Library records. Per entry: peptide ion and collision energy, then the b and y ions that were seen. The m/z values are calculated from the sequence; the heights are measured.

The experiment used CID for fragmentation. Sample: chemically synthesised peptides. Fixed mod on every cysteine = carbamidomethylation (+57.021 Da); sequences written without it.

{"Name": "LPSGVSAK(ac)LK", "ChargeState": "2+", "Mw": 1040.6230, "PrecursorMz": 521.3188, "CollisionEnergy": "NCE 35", "peaks": {"211.144": [6.0, "b2"], "260.197": [2.0, "y2"], "298.176": [3.0, "b3"], "344.224": [2.0, "y6++"], "355.198": [3.0, "b4"], "372.734": [1.0, "y7++"], "391.724": [2.0, "b8++"], "416.250": [5.0, "y8++"], "430.302": [4.0, "y3"], "448.266": [2.0, "b9++"], "454.266": [8.0, "b5"], "464.777": [100.0, "y9++"], "501.340": [7.0, "y4"], "541.298": [2.0, "b6"], "588.372": [25.0, "y5"], "612.335": [2.0, "b7"], "687.440": [7.0, "y6"], "744.461": [10.0, "y7"], "782.441": [3.0, "b8"], "831.493": [32.0, "y8"], "895.525": [6.0, "b9"], "928.546": [4.0, "y9"]}}

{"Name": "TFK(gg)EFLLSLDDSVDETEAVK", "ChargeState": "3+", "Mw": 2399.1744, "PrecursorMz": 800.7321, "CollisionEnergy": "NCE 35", "peaks": {"246.181": [3.0, "y2"], "274.158": [1.0, "y5++"], "317.218": [10.0, "y3"], "338.679": [1.0, "y6++"], "384.190": [2.0, "b5++"], "440.732": [2.0, "b6++"], "446.261": [16.0, "y4"], "489.243": [2.0, "y9++"], "491.261": [12.0, "b3"], "497.274": [5.0, "b7++"], "540.790": [8.0, "b8++"], "546.756": [5.0, "y10++"], "547.309": [13.0, "y5"], "597.332": [9.0, "b9++"], "604.270": [9.0, "y11++"], "620.304": [7.0, "b4"], "654.845": [20.0, "b10++"], "660.812": [11.0, "y12++"], "676.351": [24.0, "y6"], "704.328": [30.0, "y13++"], "712.359": [24.0, "b11++"], "755.875": [30.0, "b12++"], "760.870": [12.0, "y14++"], "767.372": [18.0, "b5"], "791.378": [100.0, "y7"], "805.409": [2.0, "b13++"], "817.412": [5.0, "y15++"], "862.923": [9.0, "b14++"], "880.456": [35.0, "b6"], "890.447": [32.0, "y8"], "927.444": [11.0, "b15++"], "955.467": [10.0, "y17++"], "977.479": [24.0, "y9"], "993.540": [50.0, "b7"], "1042.489": [19.0, "b17++"], "1076.536": [15.0, "y18++"], "1078.007": [13.0, "b18++"], "1080.572": [29.0, "b8"], "1092.505": [25.0, "y10"], "1127.542": [78.0, "b19++"], "1150.071": [2.0, "y19++"], "1193.656": [7.0, "b9"], "1207.532": [34.0, "y11"], "1308.683": [2.0, "b10"], "1320.617": [5.0, "y12"], "1407.649": [4.0, "y13"]}}

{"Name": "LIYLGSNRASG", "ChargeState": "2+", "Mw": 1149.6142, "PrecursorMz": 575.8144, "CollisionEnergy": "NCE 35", "peaks": {"227.175": [16.0, "b2"], "234.108": [3.0, "y3"], "390.210": [47.0, "y4"], "459.264": [5.0, "b8++"], "462.730": [49.0, "y9++"], "494.782": [24.0, "b9++"], "503.323": [29.0, "b4"], "504.252": [18.0, "y5"], "519.272": [6.0, "y10++"], "538.298": [49.0, "b10++"], "560.344": [14.0, "b5"], "591.284": [20.0, "y6"], "647.376": [4.0, "b6"], "648.306": [100.0, "y7"], "761.390": [35.0, "y8"], "917.520": [6.0, "b8"], "924.453": [43.0, "y9"], "988.557": [14.0, "b9"]}}

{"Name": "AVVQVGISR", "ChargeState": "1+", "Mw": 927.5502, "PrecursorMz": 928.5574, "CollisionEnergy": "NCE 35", "peaks": {"262.151": [2.2, "y2"], "270.181": [14.1, "b3"], "375.235": [10.9, "y3"], "398.240": [100.0, "b4"], "432.257": [41.3, "y4"], "497.308": [80.4, "b5"], "531.325": [57.6, "y5"], "554.330": [82.6, "b6"], "659.383": [30.4, "y6"], "667.414": [69.6, "b7"], "754.446": [17.4, "b8"], "758.452": [38.0, "y7"], "857.520": [8.7, "y8"]}}

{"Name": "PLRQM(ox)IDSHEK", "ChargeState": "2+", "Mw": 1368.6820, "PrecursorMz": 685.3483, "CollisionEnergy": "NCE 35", "peaks": {"276.155": [5.3, "y2"], "500.246": [100.0, "y4"], "547.774": [15.8, "b9++"], "580.280": [47.4, "y9++"], "612.296": [100.0, "b10++"], "615.273": [15.8, "y5"], "636.822": [10.5, "y10++"], "642.339": [10.5, "b5"], "755.423": [5.3, "b6"], "870.450": [100.0, "b7"], "957.482": [5.3, "b8"], "1094.541": [15.8, "b9"]}}

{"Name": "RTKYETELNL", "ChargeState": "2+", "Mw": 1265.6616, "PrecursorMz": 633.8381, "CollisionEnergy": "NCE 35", "peaks": {"246.145": [15.0, "y2"], "258.156": [4.0, "b2"], "339.682": [4.0, "b5++"], "359.229": [8.0, "y3"], "386.251": [9.0, "b3"], "390.206": [4.0, "b6++"], "454.727": [10.0, "b7++"], "488.271": [8.0, "y4"], "505.264": [4.0, "y8++"], "511.269": [47.0, "b8++"], "549.314": [14.0, "b4"], "555.787": [2.0, "y9++"], "568.291": [100.0, "b9++"], "589.319": [13.0, "y5"], "678.357": [26.0, "b5"], "718.362": [2.0, "y6"], "779.405": [10.0, "b6"], "881.425": [2.0, "y7"], "908.447": [34.0, "b7"], "1009.520": [2.0, "y8"], "1021.531": [52.0, "b8"], "1110.568": [2.0, "y9"], "1135.574": [1.0, "b9"]}}

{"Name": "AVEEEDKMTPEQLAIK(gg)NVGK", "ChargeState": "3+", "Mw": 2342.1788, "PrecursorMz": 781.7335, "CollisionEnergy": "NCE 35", "peaks": {"300.155": [2.0, "b3"], "303.203": [3.0, "y3"], "330.195": [1.0, "y5++"], "386.737": [6.0, "y6++"], "401.185": [2.0, "b7++"], "417.246": [21.0, "y4"], "422.256": [7.0, "y7++"], "429.198": [4.0, "b4"], "466.705": [1.0, "b8++"], "478.798": [7.0, "y8++"], "517.229": [1.0, "b9++"], "542.827": [4.0, "y9++"], "558.241": [5.0, "b5"], "565.755": [3.0, "b10++"], "607.349": [3.0, "y10++"], "630.277": [5.0, "b11++"], "655.875": [70.0, "y11++"], "659.383": [60.0, "y5"], "673.268": [11.0, "b6"], "694.306": [26.0, "b12++"], "706.399": [13.0, "y12++"], "750.848": [48.0, "b13++"], "771.919": [3.0, "y13++"], "772.468": [64.0, "y6"], "786.367": [5.0, "b14++"], "801.362": [6.0, "b7"], "835.967": [16.0, "y14++"], "843.505": [100.0, "y7"], "893.480": [16.0, "y15++"], "932.403": [12.0, "b8"], "956.589": [28.0, "y8"], "958.001": [23.0, "y16++"], "963.977": [11.0, "b16++"], "1020.999": [5.0, "b17++"], "1022.523": [28.0, "y17++"], "1033.451": [73.0, "b9"], "1070.533": [7.0, "b18++"], "1084.647": [8.0, "y9"], "1087.044": [21.0, "y18++"], "1099.044": [4.0, "b19++"], "1130.503": [1.0, "b10"], "1213.690": [1.0, "y10"], "1259.546": [8.0, "b11"], "1310.743": [4.0, "y11"], "1387.605": [7.0, "b12"], "1500.689": [5.0, "b13"], "1571.726": [4.0, "b14"], "1684.810": [3.0, "b15"]}}

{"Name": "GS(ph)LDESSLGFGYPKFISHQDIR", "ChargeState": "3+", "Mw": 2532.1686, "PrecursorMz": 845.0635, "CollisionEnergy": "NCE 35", "peaks": {"288.203": [88.0, "y2"], "334.677": [1.0, "y5++"], "378.193": [2.0, "y6++"], "403.230": [1.0, "y3"], "434.735": [1.0, "y7++"], "453.138": [1.0, "b4"], "508.270": [3.0, "y8++"], "531.289": [4.0, "y4"], "572.317": [5.0, "y9++"], "582.181": [2.0, "b5"], "620.844": [53.0, "y10++"], "668.347": [5.0, "y5"], "669.213": [2.0, "b6"], "702.375": [13.0, "y11++"], "730.886": [73.0, "y12++"], "755.379": [15.0, "y6"], "756.245": [8.0, "b7"], "759.829": [2.0, "b14++"], "804.420": [20.0, "y13++"], "832.931": [100.0, "y14++"], "868.464": [4.0, "y7"], "869.329": [2.0, "b8"], "889.473": [37.0, "y15++"], "889.905": [20.0, "b16++"], "926.350": [1.0, "b9"], "932.989": [51.0, "y16++"], "976.505": [45.0, "y17++"], "1001.951": [2.0, "b18++"], "1015.532": [6.0, "y8"], "1065.980": [12.0, "b19++"], "1073.419": [3.0, "b10"], "1098.540": [21.0, "y19++"], "1123.494": [96.0, "b20++"], "1130.440": [3.0, "b11"], "1143.627": [1.0, "y9"], "1155.082": [2.0, "y20++"], "1180.036": [2.0, "b21++"], "1240.680": [2.0, "y10"], "1293.504": [2.0, "b12"]}}

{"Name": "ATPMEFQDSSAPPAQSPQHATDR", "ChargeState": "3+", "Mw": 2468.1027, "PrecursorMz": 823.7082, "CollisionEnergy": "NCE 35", "peaks": {"652.821": [90.9, "y12++"], "688.339": [18.2, "y13++"], "731.855": [18.2, "y14++"], "775.371": [36.4, "y15++"], "805.355": [36.4, "b7"], "832.885": [9.1, "y16++"], "896.914": [27.3, "y17++"], "970.448": [54.6, "y18++"], "1034.970": [27.3, "y19++"], "1100.490": [9.1, "y20++"], "1149.016": [100.0, "y21++"], "1165.483": [18.2, "b11"]}}

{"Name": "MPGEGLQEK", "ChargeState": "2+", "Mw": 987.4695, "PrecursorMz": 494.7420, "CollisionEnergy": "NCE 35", "peaks": {"229.101": [2.0, "b2"], "404.214": [1.0, "y3"], "415.165": [5.0, "b4"], "429.222": [100.0, "y8++"], "574.320": [12.0, "y5"], "585.270": [1.0, "b6"], "703.362": [3.0, "y6"], "713.329": [2.0, "b7"], "760.384": [27.0, "y7"], "842.371": [3.0, "b8"], "857.436": [39.0, "y8"]}}

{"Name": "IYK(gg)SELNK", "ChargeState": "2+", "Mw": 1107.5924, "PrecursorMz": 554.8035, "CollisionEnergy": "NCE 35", "peaks": {"261.156": [8.0, "y2"], "277.155": [20.0, "b2"], "374.240": [11.0, "y3"], "416.730": [32.0, "y6++"], "498.261": [98.0, "y7++"], "503.282": [8.0, "y4"], "519.293": [50.0, "b3"], "590.314": [79.0, "y5"], "606.325": [4.0, "b4"], "735.367": [7.0, "b5"], "832.452": [100.0, "y6"], "848.451": [15.0, "b6"], "962.494": [9.0, "b7"], "995.516": [9.0, "y7"]}}

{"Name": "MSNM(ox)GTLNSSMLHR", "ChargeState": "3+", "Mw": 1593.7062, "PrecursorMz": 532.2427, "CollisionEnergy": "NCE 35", "peaks": {"175.119": [2.0, "y1"], "219.080": [6.0, "b2"], "312.178": [6.0, "y2"], "322.171": [3.0, "y5++"], "333.123": [2.0, "b3"], "365.687": [6.0, "y6++"], "422.708": [9.0, "y7++"], "425.262": [11.0, "y3"], "479.250": [6.0, "y8++"], "480.158": [8.0, "b4"], "556.302": [10.0, "y4"], "558.285": [29.0, "y10++"], "631.803": [18.0, "y11++"], "638.227": [3.0, "b6"], "643.334": [8.0, "y5"], "688.824": [66.0, "y12++"], "710.805": [4.0, "b13++"], "730.366": [9.0, "y6"], "732.340": [100.0, "y13++"], "751.311": [2.0, "b7"], "844.409": [5.0, "y7"], "865.354": [2.0, "b8"]}}

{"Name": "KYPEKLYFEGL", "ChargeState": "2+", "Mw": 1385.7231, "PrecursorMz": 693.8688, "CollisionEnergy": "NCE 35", "peaks": {"292.166": [20.0, "b2"], "318.166": [1.0, "y3"], "465.234": [5.0, "y4"], "518.261": [3.0, "b4"], "535.289": [2.0, "b8++"], "548.290": [12.0, "y9++"], "599.811": [14.0, "b9++"], "628.298": [10.0, "y5"], "629.821": [36.0, "y10++"], "646.356": [4.0, "b5"], "741.382": [6.0, "y6"], "759.440": [7.0, "b6"], "869.477": [5.0, "y7"], "922.503": [7.0, "b7"], "998.519": [2.0, "y8"], "1069.572": [6.0, "b8"], "1095.572": [100.0, "y9"], "1198.614": [2.0, "b9"], "1258.635": [22.0, "y10"]}}